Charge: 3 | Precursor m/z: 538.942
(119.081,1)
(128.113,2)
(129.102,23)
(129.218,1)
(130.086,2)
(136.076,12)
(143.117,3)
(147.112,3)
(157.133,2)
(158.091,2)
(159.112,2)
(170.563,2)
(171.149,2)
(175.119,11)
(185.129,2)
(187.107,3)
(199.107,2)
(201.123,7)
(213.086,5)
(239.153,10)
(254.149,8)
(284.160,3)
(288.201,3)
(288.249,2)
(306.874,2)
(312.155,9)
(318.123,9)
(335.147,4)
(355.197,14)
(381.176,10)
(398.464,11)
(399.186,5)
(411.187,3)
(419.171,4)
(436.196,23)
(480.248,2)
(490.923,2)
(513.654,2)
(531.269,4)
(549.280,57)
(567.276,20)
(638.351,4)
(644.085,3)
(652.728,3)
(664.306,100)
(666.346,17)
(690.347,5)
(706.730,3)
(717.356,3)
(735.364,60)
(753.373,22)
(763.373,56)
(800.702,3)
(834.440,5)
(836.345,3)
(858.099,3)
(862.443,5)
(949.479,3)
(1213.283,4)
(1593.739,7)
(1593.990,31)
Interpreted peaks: 175.119 (y1), 335.147 (y2), 436.196 (y3), 549.280 (y4), 664.306 (y5), 763.373 (y6), 862.443 (y7), 949.479 (y8), 254.149 (b2), 355.197 (b3), 567.276 (b5), 666.346 (b6), 753.373 (b7), 158.091 (y1-NH3), 318.123 (y2-NH3), 419.171 (y3-NH3), 531.269 (y4-H2O), 735.364 (b7-H2O), 834.440 (b8-H2O), 129.102 (a1), 638.351 (a6), 159.112 (internal-VS-CO), 187.107 (internal-VS), 199.107 (internal-PT), 213.086 (internal-PD), 312.155 (internal-PDV), 399.186 (internal-PDVS), 411.187 (internal-PTPD)
Hits:
1. [Carbamidomethyl]-VPTPDVSVVDLTC[Carbamidomethyl]R (moderate, 75%)
Precursor neutral mass: 1613.804 Da

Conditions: Origin (species): Schistosoma mansoni. Sample details: material: esophageal fragment of adult worm; time: adult, 45 days after mouse infection. enzyme=trypsin. Measurements were performed with Q Exactive HF as the instrument.